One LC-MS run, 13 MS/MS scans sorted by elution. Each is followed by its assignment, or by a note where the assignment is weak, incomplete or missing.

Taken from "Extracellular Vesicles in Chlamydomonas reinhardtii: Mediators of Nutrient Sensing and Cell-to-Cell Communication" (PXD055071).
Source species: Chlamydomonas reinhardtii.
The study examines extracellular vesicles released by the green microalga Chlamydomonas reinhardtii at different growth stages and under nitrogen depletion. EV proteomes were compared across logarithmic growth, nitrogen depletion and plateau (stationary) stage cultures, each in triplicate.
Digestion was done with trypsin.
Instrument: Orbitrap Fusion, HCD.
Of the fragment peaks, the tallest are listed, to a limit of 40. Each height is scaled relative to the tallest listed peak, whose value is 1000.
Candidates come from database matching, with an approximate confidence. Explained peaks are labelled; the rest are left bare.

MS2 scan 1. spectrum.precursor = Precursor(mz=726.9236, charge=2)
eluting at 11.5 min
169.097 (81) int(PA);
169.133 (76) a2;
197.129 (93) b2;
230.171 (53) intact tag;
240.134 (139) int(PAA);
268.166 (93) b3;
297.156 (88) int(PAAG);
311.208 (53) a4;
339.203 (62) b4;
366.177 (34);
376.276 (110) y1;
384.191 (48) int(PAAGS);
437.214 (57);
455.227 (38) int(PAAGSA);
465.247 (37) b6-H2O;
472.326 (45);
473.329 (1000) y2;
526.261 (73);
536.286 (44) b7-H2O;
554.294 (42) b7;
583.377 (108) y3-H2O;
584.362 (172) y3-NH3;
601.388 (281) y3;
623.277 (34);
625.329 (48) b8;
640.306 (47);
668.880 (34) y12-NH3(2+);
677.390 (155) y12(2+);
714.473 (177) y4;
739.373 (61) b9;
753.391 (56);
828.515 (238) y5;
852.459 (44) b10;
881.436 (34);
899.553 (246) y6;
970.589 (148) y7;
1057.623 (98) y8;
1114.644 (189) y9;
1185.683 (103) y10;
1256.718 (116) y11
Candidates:
1. VPAAGSAANIQPK(+229.16), 0.99

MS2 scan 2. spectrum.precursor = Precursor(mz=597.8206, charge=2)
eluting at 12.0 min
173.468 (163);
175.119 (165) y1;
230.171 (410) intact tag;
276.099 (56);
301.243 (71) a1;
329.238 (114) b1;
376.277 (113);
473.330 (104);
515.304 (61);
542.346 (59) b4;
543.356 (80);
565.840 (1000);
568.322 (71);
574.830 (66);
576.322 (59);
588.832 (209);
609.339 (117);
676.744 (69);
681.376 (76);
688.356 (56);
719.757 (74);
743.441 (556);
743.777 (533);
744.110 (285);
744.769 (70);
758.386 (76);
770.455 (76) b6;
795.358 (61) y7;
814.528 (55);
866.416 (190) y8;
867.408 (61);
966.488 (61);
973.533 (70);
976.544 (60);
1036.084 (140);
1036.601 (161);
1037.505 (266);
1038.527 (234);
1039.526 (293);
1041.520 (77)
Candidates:
1. (+229.16)-VAAAVEM(+31.99)SR, 0.40

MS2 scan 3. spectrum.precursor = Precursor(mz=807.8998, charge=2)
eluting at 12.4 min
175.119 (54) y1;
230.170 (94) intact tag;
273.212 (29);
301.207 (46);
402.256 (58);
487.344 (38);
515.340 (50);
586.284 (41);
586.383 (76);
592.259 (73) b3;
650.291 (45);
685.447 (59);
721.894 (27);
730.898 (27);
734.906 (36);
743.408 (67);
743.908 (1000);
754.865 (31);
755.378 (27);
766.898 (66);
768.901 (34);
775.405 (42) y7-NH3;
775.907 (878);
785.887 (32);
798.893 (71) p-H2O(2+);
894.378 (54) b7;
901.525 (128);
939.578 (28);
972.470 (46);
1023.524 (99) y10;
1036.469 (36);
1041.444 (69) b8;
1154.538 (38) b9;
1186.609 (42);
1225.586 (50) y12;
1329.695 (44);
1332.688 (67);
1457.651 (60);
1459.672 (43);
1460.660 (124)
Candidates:
1. (+229.16)-C(+57.02)SDGSSAFIGTQR, 0.65

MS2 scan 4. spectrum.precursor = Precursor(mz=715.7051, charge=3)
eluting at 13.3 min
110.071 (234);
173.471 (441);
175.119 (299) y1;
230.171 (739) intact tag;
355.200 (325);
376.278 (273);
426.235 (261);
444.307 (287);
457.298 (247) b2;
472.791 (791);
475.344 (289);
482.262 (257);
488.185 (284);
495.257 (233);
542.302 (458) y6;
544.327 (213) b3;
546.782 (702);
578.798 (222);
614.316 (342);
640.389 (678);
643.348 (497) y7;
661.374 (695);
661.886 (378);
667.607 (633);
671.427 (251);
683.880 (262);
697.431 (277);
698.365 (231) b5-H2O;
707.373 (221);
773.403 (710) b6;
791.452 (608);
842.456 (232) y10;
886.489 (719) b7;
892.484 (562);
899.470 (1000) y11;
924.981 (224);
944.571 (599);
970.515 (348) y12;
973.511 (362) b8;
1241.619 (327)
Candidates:
1. (+229.16)-NLSN(+0.98)GGLSNSAGGAATGPAAAR as its M+1 isotope, 0.90

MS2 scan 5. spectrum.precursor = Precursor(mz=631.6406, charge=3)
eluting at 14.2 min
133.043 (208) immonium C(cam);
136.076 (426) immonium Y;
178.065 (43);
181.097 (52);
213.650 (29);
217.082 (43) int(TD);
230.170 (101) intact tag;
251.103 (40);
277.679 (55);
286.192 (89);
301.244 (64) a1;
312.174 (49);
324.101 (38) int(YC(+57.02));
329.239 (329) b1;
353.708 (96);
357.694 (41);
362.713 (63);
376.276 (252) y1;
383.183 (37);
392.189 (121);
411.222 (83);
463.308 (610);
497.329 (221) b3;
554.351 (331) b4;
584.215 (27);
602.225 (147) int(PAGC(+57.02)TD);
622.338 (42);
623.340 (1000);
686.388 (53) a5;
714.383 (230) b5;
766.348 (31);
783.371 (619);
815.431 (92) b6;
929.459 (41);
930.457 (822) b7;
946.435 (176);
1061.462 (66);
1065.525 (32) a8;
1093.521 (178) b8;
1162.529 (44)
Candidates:
1. (+229.16)-VPAGC(+57.02)TDYC(+57.02)C(+57.02)TK(+229.16) as its M+3 isotope, 0.99

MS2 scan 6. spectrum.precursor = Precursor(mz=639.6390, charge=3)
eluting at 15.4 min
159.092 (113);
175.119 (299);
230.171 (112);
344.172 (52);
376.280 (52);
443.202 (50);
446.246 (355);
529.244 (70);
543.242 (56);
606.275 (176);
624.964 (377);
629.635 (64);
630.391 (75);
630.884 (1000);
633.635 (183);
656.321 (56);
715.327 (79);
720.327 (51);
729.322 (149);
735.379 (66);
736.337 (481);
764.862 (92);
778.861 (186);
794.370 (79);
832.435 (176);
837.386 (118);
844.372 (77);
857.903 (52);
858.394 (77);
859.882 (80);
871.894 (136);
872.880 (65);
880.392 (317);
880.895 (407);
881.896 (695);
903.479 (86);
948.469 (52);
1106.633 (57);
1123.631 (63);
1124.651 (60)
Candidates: no peptide assigned

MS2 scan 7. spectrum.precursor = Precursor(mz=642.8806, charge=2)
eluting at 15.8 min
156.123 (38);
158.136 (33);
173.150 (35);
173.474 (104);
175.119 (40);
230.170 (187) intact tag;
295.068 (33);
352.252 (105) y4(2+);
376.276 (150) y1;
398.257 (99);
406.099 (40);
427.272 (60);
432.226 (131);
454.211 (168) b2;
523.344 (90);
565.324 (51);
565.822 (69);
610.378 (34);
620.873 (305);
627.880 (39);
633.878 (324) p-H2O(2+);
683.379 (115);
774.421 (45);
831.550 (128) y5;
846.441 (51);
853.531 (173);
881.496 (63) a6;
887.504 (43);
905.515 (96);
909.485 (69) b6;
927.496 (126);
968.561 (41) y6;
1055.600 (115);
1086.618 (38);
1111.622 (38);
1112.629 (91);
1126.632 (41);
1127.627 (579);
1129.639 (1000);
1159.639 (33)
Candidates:
1. (+229.16)-SDQTLLK(+229.16) plus a sodium ion in place of a proton (+21.982 Da), site not determined, 0.90

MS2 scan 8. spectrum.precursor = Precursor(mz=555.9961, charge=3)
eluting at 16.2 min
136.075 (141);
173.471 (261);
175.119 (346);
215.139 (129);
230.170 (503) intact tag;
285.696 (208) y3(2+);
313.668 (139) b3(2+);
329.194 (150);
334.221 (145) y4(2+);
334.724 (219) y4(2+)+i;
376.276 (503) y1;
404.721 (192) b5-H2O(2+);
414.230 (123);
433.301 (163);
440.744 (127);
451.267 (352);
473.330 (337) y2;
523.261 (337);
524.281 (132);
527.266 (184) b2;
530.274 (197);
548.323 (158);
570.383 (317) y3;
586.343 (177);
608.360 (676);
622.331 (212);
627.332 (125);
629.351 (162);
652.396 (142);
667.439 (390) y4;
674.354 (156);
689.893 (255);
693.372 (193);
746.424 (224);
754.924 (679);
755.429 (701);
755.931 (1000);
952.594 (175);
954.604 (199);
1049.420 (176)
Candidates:
1. (+229.16)-C(+57.02)HVISAVPPPK(+229.16) as its M+3 isotope, 0.90

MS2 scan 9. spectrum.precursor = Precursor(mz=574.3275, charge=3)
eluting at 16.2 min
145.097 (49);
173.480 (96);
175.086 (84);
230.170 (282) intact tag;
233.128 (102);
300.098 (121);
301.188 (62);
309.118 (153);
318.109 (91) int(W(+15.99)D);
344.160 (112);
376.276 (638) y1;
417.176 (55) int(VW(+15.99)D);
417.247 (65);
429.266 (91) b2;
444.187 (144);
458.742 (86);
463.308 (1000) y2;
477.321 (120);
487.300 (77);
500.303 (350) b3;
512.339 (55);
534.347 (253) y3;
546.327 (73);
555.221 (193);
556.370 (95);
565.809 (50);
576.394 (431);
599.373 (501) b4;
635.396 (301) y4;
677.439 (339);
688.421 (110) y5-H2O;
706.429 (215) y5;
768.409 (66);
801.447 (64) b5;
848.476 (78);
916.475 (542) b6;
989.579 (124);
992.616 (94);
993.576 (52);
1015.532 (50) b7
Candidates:
1. (+229.16)-QAAVW(+15.99)DVATASK(+229.16), 0.90

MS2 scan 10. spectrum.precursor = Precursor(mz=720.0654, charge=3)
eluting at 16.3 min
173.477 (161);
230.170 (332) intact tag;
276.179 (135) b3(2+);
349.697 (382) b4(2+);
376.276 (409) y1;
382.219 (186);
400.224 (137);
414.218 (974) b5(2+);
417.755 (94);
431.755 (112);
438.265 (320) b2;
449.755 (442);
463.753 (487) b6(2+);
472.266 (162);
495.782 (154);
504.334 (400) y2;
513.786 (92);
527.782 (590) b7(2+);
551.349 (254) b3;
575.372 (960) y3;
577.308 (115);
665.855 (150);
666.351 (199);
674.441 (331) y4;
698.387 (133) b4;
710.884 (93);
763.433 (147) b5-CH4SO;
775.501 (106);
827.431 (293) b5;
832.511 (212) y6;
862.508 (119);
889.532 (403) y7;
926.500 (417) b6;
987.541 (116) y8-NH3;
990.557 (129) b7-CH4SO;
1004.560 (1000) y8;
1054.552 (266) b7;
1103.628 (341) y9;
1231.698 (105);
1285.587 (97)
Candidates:
1. (+229.16)-AHLM(+15.99)EVQVN(+0.98)GGTVAQK(+229.16) as its M+1 isotope, 0.90

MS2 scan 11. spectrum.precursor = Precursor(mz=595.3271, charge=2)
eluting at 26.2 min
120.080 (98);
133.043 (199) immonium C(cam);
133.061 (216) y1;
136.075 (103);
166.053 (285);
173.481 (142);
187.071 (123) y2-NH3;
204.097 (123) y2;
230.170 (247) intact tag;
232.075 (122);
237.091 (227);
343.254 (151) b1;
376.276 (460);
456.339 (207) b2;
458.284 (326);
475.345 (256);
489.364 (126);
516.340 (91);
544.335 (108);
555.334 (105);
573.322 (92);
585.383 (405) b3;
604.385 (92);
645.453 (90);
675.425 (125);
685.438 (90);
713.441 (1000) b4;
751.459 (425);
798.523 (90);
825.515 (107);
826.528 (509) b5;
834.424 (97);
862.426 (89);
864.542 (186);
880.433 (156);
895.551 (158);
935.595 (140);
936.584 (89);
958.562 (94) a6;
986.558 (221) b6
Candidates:
1. (+229.16)-ILEQLC(+57.02)AN, 0.99

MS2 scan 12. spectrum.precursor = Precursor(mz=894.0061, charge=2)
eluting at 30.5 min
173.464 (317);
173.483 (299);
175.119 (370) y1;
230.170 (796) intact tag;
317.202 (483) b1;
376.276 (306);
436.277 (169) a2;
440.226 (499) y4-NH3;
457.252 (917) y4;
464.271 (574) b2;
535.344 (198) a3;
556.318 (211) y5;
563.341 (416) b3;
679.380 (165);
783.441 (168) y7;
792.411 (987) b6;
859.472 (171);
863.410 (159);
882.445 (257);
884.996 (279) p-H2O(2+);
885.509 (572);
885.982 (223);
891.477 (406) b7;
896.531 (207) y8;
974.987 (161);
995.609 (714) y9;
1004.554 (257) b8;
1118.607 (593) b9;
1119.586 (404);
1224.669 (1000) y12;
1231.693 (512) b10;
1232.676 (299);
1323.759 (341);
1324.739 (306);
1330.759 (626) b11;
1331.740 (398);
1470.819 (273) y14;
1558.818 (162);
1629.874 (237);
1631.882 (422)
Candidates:
1. (+229.16)-SFVGGDVLNIVPGQR, 0.99

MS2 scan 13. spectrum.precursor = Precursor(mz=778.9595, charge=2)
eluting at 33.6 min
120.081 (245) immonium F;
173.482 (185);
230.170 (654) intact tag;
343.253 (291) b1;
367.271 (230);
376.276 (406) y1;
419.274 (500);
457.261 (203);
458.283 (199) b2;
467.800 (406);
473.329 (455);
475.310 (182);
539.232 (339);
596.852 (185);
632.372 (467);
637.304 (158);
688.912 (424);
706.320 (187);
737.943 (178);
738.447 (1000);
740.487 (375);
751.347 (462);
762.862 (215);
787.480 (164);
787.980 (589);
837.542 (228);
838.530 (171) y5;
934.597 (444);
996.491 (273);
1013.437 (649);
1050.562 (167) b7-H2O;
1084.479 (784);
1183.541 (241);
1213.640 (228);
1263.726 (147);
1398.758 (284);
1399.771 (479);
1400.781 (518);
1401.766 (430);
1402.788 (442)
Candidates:
1. (+229.16)-IDAW(+3.99)TTFLK(+229.16), 0.40